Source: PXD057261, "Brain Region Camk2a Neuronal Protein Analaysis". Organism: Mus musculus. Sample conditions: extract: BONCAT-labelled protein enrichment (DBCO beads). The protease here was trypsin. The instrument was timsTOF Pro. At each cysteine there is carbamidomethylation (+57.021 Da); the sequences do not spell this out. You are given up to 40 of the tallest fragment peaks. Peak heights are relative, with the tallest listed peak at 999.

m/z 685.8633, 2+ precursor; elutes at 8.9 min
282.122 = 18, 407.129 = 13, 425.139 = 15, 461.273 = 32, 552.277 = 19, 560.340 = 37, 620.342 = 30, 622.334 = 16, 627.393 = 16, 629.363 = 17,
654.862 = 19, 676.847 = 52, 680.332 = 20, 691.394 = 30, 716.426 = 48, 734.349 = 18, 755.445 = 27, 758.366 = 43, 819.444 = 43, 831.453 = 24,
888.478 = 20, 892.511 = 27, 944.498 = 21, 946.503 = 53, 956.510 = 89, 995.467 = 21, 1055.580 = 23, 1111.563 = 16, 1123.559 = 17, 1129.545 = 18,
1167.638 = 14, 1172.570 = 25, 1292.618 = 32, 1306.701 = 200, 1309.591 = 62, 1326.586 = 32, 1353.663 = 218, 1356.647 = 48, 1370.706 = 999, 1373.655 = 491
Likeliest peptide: DSIVHQAGM(ox)LKR [0.90]
PTMs: oxidation on M9
Calculated mass: 1369.7136 Da
Error: -1.1 ppm
Backbone bonds with an ion: 4 of 11
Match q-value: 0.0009
Organism: Mus musculus
Observed mass: 1369.712 Da
Order taken from the database: D1-I3, A7-R12
Assigned peaks:
691.394,y6
819.444,y7
956.510,y8
1055.580,y9
552.277,b5
680.332,b6
627.393,y6-CH4SO
892.511,y8-CH4SO
734.349,b7-NH3
676.847,p-H2O²⁺